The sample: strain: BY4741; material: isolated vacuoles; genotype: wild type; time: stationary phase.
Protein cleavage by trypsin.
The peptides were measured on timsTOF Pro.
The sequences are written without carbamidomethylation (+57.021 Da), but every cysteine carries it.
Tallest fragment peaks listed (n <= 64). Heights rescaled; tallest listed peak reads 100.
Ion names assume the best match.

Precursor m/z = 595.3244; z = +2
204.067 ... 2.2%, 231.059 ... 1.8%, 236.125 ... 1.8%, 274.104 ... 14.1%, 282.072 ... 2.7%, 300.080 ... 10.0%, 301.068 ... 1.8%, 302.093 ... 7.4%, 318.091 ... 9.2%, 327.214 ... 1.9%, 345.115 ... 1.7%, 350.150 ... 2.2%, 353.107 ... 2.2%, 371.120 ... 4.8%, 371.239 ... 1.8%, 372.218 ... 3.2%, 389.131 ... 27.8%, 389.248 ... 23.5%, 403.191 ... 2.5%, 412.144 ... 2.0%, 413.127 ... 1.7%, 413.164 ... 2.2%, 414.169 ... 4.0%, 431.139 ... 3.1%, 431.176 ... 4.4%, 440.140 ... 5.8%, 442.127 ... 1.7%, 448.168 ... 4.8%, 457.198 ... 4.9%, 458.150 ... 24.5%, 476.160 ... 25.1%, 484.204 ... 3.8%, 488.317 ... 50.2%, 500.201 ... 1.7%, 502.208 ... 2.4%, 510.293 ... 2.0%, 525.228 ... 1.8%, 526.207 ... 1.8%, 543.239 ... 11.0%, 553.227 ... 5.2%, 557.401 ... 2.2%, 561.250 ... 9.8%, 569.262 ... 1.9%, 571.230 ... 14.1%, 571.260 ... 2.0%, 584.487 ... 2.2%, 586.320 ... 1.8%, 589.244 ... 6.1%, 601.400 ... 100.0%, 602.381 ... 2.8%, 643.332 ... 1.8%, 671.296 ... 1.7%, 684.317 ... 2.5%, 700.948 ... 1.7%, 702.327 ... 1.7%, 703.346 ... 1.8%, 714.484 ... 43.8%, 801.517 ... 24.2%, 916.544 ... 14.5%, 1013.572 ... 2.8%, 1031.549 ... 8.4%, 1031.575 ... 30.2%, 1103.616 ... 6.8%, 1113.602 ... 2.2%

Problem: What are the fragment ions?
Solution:
* 389.25 = y_3
* 488.32 = y_4
* 601.40 = y_5
* 714.48 = y_6
* 801.52 = y_7
* 916.54 = y_8
* 1031.58 = y_9
* 274.10 = b_3
* 389.13 = b_4
* 476.16 = b_5
* 589.24 = b_6
* 702.33 = b_7
* 371.24 = y_3-H2O
* 372.22 = y_3-NH3
* 371.12 = b_4-H2O
* 458.15 = b_5-H2O
* 571.23 = b_6-H2O
* 684.32 = b_7-H2O
* 448.17 = a_5
* 561.25 = a_6
* 586.32 = parent-H2O²⁺
* 231.06 = DD internal
* 300.08 = DDS-H2O internal
* 318.09 = DDS internal
* 431.18 = DDSI internal

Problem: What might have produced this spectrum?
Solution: SADDSIIVTLR (confidence 99%)

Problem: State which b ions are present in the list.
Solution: b3, b4, b5, b6 and b7.

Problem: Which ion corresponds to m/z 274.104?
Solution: Ion: b_3. m/z: 274.104. Corresponds to the first 3 residues (SAD), charge 1+.